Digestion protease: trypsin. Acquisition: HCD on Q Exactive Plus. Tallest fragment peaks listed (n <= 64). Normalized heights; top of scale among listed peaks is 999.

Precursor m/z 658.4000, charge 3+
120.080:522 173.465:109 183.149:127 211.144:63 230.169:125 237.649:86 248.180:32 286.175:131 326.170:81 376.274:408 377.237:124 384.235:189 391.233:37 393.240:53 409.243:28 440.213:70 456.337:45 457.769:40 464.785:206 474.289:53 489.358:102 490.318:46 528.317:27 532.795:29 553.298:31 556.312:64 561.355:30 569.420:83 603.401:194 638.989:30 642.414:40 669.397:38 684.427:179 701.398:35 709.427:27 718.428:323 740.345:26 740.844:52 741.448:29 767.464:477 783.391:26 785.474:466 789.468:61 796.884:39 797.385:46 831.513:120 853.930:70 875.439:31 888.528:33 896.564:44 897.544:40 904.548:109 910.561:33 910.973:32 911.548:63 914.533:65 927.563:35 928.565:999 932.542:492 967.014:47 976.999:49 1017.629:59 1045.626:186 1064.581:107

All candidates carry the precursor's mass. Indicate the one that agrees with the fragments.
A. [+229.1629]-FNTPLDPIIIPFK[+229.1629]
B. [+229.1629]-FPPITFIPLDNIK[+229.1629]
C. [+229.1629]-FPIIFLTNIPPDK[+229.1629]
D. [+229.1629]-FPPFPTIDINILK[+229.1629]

Answer: B

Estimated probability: 99%
Ions assigned: 120.080 -> immonium F, 183.149 -> internal-PI-28, 211.144 -> internal-PI, 230.169 -> intact tag, 326.170 -> internal-PLD, 376.274 -> y1, 377.237 -> b1, 409.243 -> internal-PPIT, 440.213 -> internal-PLDN, 464.785 -> y6^2, 474.289 -> b2, 489.358 -> y2, 553.298 -> internal-PLDNI, 556.312 -> internal-PPITF, 603.401 -> y3, 669.397 -> internal-PPITFI, 684.427 -> b4, 701.398 -> y4-17, 718.428 -> y4, 741.448 -> y11-18^2, 767.464 -> b5-18, 785.474 -> b5, 831.513 -> y5, 904.548 -> a6, 910.561 -> y6-18, 914.533 -> b6-18, 928.565 -> y6, 932.542 -> b6, 1017.629 -> a7, 1045.626 -> b7